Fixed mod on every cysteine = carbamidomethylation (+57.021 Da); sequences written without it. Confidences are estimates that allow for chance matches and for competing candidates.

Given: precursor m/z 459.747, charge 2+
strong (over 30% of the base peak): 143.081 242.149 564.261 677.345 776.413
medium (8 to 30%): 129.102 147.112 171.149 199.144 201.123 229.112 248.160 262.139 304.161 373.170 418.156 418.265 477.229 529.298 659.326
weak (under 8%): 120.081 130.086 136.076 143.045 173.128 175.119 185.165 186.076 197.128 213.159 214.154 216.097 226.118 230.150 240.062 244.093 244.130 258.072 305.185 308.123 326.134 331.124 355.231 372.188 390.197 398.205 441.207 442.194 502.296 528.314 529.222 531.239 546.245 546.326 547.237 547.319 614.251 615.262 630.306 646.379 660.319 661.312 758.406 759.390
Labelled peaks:
y1-H2O	129.102
y1-NH3	130.086
b1	143.081
y1	147.112
internal-LS-CO	173.128
internal-VL-CO	185.165
internal-LS	201.123
internal-VL	213.159
a2	214.154
internal-SQ	216.097
b2	242.149
internal-QD	244.093
y2-H2O	244.130
y2	262.139
internal-SQD	331.124
b3	355.231
y3-H2O	372.188
y3-NH3	373.170
y3	390.197
internal-SSQD	418.156
y4	477.229
b5	529.298
y5-H2O	546.245
y5-NH3	547.237
y5	564.261
y6-NH3	660.319
y6	677.345
y7-H2O	758.406
y7-NH3	759.390
y7	776.413
Proposed peptides:
* [+43.0058]-VVLSSQDK | confident, 99%
Intensity explained: 76%
Bonds covered: 7 of 7
Residues the ladder does not order: none

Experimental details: Taxon: Homo sapiens. Recorded for this sample: run type: fraction series; strain: HEK293; material: cells; dose: 250 µg peptide; fraction: 01. The sample was digested using trypsin. Frag. method: HCD.